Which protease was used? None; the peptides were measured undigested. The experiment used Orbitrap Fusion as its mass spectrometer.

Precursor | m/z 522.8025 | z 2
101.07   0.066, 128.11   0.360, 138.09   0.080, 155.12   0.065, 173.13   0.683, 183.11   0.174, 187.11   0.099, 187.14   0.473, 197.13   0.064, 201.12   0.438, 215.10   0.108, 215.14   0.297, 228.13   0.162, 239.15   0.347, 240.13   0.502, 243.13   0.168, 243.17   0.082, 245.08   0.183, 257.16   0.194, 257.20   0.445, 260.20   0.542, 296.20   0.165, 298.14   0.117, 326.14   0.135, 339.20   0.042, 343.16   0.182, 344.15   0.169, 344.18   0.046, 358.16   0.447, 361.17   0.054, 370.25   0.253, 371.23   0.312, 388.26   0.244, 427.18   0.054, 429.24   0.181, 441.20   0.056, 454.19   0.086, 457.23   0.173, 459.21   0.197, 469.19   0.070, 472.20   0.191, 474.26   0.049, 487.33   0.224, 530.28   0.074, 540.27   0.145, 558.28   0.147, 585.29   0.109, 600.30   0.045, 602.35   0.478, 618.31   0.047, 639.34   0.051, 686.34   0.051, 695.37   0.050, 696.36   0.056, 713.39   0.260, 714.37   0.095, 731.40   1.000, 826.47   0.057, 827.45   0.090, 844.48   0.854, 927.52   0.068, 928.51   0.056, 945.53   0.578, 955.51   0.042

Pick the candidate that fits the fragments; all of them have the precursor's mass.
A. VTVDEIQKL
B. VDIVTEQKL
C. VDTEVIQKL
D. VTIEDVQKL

Answer: D
Series b and y, matched ions: 5 for A, 4 for B, 4 for C and 9 for D.

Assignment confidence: 99%
Matched peaks:
731.40 y6
844.48 y7
173.13 a2
945.53 y8
260.20 y2
602.35 y5
187.14 internal TI-CO
358.16 internal IED
201.12 b2
371.23 y3-NH3
215.14 internal TI
713.39 y6-H2O
370.25 y3-H2O
388.26 y3
487.33 y4
459.21 internal TIED
257.16 internal QK
472.20 internal EDVQ
245.08 internal ED
343.16 internal DVQ
183.11 b2-H2O
457.23 internal IEDV
344.15 internal EDV
243.13 internal IE
296.20 b3-H2O
228.13 internal VQ
558.28 b5
540.27 b5-H2O
326.14 internal EDV-H2O
215.10 internal DV
187.11 internal DV-CO
714.37 y6-NH3
827.45 y7-NH3
243.17 y2-NH3
530.28 a5
927.52 y8-H2O
197.13 internal TI-H2O
826.47 y7-H2O
928.51 y8-NH3
639.34 b6-H2O
344.18 internal TIE